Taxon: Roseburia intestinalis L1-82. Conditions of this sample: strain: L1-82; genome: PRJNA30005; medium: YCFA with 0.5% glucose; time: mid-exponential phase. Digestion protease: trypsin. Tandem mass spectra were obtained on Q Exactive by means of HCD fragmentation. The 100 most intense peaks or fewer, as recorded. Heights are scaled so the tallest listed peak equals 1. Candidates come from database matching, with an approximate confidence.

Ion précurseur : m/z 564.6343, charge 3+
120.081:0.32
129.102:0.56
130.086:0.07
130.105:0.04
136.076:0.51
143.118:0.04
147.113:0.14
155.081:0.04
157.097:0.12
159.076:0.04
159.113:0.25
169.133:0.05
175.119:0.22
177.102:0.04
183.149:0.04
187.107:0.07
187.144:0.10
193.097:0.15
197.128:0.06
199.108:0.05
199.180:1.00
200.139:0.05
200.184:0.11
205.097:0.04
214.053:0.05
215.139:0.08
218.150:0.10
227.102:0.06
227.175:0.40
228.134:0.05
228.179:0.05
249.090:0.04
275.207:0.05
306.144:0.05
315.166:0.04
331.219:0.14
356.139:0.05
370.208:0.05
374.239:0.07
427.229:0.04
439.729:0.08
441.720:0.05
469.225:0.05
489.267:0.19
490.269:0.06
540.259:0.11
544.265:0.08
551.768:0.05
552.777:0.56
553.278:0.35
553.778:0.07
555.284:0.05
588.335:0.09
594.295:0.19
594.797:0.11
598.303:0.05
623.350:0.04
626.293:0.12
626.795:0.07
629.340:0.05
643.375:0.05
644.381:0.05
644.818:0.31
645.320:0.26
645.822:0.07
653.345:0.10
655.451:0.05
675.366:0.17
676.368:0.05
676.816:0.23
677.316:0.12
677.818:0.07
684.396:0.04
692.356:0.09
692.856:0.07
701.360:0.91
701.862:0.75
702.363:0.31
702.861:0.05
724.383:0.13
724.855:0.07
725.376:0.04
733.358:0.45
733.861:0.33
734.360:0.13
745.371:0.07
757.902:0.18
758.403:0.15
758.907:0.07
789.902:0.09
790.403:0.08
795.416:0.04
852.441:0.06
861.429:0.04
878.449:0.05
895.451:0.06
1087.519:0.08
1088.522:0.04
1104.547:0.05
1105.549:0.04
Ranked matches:
- IILTM[Oxidation]PETMSVERR | 99%
Modifications: oxidation on M5; Chemical formula: C71H126N20O23S2; Calculated mass: 1690.8746 Da; Share of listed intensity explained: 62%; Cleavages seen: 8 of 13; Source protein: cysteine synthase (cysK, C7GAZ8); Neutral mass: 1690.881 Da
Peak assignments:
199.180 → a2
701.360 → y12-64^2
701.862 → y12-64^2 13C
552.777 → y9^2
733.358 → y12^2
227.175 → b2
553.278 → y9^2 13C
733.861 → y12^2 13C
702.363 → y12-64^2 13C2
644.818 → y11-64^2
645.320 → y11-64^2 13C
676.816 → y11^2
175.119 → y1
594.295 → y10-64^2
757.902 → y13-64^2
758.403 → y13-64^2 13C
331.219 → y2
734.360 → y12^2 13C2
677.316 → y11^2 13C
626.293 → y10^2
594.797 → y10-64^2 13C
200.184 → a2 13C
588.335 → b5
789.902 → y13^2
544.265 → y9-17^2
790.403 → y13^2 13C
439.729 → y7^2
1087.519 → y9-17
553.778 → y9^2 13C2
758.907 → y13-64^2 13C2
677.818 → y11^2 13C2
645.822 → y11-64^2 13C2
626.795 → y10^2 13C
1104.547 → y9
702.861 → y12-64^2 13C3
228.179 → b2 13C
878.449 → y7
629.340 → y5-17
1105.549 → y9 13C
861.429 → y7-17
1088.522 → y9-17 13C